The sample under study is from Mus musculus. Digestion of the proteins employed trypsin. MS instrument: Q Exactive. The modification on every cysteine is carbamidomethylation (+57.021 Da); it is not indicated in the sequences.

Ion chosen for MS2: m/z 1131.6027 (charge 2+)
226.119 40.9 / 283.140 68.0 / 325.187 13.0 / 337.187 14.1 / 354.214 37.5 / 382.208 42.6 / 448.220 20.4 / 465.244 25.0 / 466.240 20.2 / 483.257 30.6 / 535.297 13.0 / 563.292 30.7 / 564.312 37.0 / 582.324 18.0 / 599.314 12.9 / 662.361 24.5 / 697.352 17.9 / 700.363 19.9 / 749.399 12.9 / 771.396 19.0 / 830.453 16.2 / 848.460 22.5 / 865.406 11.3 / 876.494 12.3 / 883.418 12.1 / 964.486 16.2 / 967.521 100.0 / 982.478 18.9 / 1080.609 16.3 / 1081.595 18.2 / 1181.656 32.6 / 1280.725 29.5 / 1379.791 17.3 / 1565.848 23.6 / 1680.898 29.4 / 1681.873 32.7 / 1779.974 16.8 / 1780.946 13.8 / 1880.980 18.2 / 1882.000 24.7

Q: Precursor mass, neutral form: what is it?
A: Mass (neutral) 2261.191 Da, computed as (m/z − 1.00728) × 2.

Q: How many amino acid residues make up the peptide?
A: Its length is 23 residues.

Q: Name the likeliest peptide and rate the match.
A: GPQVTVDGEVVTLPVATGHVSVT
Conf.: 0.99

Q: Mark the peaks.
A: 967.521 = y10 | 283.140 = b3 | 382.208 = b4 | 226.119 = int. PQ | 354.214 = a4 | 564.312 = b6-H2O | 1181.656 = y12 | 563.292 = int. PVATGH | 483.257 = b5 | 1280.725 = y13 | 1680.898 = y17 | 465.244 = b5-H2O | 1565.848 = y16 | 700.363 = y7 | 771.396 = y8 | 982.478 = b10 | 1880.980 = y19 | 582.324 = b6 | 697.352 = b7 | 1379.791 = y14 | 1080.609 = y11 | 964.486 = b10-H2O | 325.187 = int. PQV | 599.314 = y6 | 883.418 = b9 | 865.406 = b9-H2O

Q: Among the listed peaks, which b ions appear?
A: b3, b4, b5, b6, b7, b9 and b10.

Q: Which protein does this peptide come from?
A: Mucin-2 (Fcgbp, E9Q9C6), residues 2102 to 2124.

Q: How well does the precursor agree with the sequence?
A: Computed m/z 1131.6024, giving +0.2 ppm error.

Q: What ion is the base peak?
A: At m/z 967.521 the ion is y10, which denotes the last 10 residues (PVATGHVSVT), charge 1+.